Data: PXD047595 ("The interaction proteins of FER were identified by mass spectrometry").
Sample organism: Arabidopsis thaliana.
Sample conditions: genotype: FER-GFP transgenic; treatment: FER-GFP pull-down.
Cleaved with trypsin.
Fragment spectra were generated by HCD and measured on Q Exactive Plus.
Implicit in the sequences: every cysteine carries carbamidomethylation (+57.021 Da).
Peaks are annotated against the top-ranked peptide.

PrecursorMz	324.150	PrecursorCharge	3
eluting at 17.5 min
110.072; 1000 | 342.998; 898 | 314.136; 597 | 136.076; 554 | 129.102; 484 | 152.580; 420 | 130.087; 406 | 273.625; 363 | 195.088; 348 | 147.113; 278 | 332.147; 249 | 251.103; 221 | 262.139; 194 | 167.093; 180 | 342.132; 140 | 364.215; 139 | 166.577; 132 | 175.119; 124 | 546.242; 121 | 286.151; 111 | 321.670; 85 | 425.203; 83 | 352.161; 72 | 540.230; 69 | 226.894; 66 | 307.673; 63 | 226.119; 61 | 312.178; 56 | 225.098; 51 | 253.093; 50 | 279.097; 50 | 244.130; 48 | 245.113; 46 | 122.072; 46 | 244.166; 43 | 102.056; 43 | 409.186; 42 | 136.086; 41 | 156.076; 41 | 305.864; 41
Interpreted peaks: 147.113 -> y1 +K, 262.139 -> y2 +D, 425.203 -> y3 +Y, 540.230 -> y4 +D, 195.088 -> b2 +HG, 332.147 -> b3 +H, 166.577 -> b3++, 546.242 -> b5 +VD, 273.625 -> b5++, 129.102 -> y1-H2O, 130.087 -> y1-NH3, 244.130 -> y2-H2O, 245.113 -> y2-NH3, 314.136 -> b3-H2O, 167.093 -> a2, 251.103 -> internal DY-CO, 279.097 -> internal DY, 352.161 -> internal HVD, 409.186 -> internal GHVD, 110.072 -> imm(H), 136.076 -> imm(Y)
Sequence: HGHVDYDK
Confidence: confident, 99%
PTMs: none
Formula: C42H59N13O14
Monoisotopic mass: 969.4304 Da
Matched intensity: 69%
Bond coverage: 6 of 7
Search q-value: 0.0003
Neutral mass: 969.428 Da
Residues whose order the peaks leave open: H1-G2